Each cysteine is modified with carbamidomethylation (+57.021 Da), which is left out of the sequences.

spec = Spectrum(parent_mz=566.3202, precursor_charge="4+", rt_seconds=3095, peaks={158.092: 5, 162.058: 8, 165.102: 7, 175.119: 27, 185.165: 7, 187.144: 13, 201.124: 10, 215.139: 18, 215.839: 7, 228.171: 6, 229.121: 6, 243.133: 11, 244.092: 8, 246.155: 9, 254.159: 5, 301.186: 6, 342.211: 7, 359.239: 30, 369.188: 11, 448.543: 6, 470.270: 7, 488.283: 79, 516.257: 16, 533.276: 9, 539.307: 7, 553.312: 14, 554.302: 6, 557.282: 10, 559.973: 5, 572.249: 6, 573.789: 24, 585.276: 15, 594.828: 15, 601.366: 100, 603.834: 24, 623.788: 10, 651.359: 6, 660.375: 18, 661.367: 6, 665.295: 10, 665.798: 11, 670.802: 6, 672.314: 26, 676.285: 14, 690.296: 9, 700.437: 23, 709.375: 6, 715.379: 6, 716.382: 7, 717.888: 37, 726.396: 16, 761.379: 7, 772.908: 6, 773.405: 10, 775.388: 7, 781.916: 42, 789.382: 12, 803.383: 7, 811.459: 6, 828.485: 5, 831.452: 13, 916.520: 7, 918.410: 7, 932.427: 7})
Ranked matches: {"VKNIKHDGNVTLDQVIEIAR": "99%"}
Modifications: none | Monoisotopic mass: 2261.2492 Da | Error: +1.1 ppm | Intensity explained: 62% | Cleavages seen: 12 of 19 | Source protein: 60S ribosomal protein L12 (Esi_0194_0014, D7FPM0) | Observed mass: 2261.252 Da
Interpreted peaks:
mz,ion
601.366,y5
488.283,y4
781.916,b14^2
717.888,b13^2
359.239,y3
175.119,y1
603.834,b11^2
700.437,y6
660.375,b12^2
215.139,int. TL
594.828,b11-18^2
553.312,b10^2
187.144,int. TL-28
831.452,b15^2
243.133,int. IE
201.124,int. VT
773.405,b14-17^2
246.155,y2
244.092,int. DQ
342.211,b3
470.270,y4-18
772.908,b14-18^2
811.459,y7-17
228.171,b2
709.375,b13-17^2
301.186,y5^2
158.092,y1-17
828.485,y7

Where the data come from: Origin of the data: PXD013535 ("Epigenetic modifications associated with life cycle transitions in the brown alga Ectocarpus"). Species sampled: Ectocarpus siliculosus. The sample: strain: Ec32; material: histones from isolated nuclei; extract: acid-extracted histones, SDS-PAGE gel band, protease digest. Proteins were proteolysed with trypsin. Fragmentation: HCD; instrument: Q Exactive HF-X.